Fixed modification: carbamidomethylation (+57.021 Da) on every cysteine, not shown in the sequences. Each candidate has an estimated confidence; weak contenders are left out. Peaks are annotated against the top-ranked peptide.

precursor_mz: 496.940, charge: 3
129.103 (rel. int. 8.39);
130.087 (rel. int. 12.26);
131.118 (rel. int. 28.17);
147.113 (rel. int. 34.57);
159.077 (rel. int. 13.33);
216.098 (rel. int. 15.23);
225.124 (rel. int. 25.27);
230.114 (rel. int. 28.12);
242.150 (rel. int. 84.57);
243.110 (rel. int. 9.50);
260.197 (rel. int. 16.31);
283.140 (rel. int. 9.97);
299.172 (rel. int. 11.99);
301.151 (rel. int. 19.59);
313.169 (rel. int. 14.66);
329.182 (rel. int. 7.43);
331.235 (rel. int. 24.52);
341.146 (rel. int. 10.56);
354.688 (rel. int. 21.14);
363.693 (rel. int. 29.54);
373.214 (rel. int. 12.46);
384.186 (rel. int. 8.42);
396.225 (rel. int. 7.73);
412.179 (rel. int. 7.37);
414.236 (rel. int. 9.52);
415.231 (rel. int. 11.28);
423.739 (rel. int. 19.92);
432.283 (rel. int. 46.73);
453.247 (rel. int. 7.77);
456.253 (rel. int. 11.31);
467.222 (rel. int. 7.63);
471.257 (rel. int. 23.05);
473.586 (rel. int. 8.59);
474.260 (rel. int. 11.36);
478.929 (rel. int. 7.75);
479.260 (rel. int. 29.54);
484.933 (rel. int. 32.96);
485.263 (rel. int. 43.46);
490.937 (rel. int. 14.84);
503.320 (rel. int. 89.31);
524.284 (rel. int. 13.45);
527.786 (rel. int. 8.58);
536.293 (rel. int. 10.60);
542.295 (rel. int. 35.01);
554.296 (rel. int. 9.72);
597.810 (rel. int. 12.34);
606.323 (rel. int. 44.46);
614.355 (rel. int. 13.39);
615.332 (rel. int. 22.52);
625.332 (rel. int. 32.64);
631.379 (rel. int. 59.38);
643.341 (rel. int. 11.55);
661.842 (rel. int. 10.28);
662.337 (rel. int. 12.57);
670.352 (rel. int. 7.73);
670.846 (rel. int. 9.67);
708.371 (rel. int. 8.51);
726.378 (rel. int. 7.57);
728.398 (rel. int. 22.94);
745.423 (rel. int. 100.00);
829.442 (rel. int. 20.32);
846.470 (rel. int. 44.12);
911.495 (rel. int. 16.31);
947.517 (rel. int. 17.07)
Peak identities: {"y1-H2O": 129.10, "y1-NH3": 130.09, "y1": 147.11, "internal SA": 159.08, "internal QS": 216.10, "b2-NH3": 225.12, "internal SAA": 230.11, "b2": 242.15, "internal NQ": 243.11, "y2": 260.20, "internal QAT-H2O": 283.14, "internal QAT": 301.15, "b3": 329.18, "y3": 331.24, "y7++": 373.21, "y8++": 423.74, "y4": 432.28, "b5-H2O": 453.25, "b5": 471.26, "y9++": 474.26, "p-H2O+++": 490.94, "y5": 503.32, "b6-H2O": 524.28, "y11-H2O++": 536.29, "b6": 542.30, "y6-NH3": 614.36, "y13-H2O++": 615.33, "b7-H2O": 625.33, "y6": 631.38, "b7": 643.34, "b8-H2O": 726.38, "y7-NH3": 728.40, "y7": 745.42, "y8-NH3": 829.44, "y8": 846.47, "y9": 947.52}
Best match: LQSAAATTNQATALK (high, 99%)
Mods: none; Formula: C62H109N19O23; Monoisotopic mass: 1487.7944 Da; Bonds covered: 12 of 14; Species: Homo sapiens; Precursor neutral mass: 1487.798 Da; Residues whose order the peaks leave open: L1-Q2

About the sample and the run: The sample was sourced from Homo sapiens. Precursors were fragmented using HCD.